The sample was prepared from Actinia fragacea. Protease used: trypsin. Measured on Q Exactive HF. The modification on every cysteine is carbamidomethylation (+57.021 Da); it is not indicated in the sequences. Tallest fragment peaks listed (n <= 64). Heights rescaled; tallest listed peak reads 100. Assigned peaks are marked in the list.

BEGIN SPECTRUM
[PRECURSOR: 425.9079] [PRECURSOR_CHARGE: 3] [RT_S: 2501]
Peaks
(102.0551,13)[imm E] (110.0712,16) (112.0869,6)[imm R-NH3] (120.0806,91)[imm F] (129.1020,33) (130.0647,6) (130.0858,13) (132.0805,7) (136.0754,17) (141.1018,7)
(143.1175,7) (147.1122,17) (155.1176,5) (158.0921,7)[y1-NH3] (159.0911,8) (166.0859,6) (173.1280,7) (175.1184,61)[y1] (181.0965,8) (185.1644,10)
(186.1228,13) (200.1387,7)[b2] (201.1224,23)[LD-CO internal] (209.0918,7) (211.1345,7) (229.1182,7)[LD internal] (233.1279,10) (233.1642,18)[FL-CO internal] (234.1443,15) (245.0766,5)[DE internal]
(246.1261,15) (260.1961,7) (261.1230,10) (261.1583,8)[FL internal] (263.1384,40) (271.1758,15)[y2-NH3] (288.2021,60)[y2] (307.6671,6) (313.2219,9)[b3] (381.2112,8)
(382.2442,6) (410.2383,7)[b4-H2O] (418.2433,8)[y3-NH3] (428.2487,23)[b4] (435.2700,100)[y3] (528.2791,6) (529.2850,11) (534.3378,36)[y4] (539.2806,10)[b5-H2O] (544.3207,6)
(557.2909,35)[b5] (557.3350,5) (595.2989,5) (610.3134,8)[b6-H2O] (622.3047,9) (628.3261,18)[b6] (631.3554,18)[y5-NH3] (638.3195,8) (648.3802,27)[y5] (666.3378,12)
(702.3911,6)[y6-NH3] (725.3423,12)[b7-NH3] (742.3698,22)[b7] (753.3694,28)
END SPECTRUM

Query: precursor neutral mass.
M = (m/z − 1.00728) × 3 = 1274.702 Da.

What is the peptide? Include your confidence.
KALDEANVFLR
Assignment confidence: 99%

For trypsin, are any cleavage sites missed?
Missed sites: 1, after K1.

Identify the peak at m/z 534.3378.
m/z 534.3378, ion y4, the last 4 residues (VFLR), charge 1+.

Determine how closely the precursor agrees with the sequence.
Theoretical m/z = 425.9067, thus error = +2.8 ppm.

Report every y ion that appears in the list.
y1, y2, y3, y4 and y5.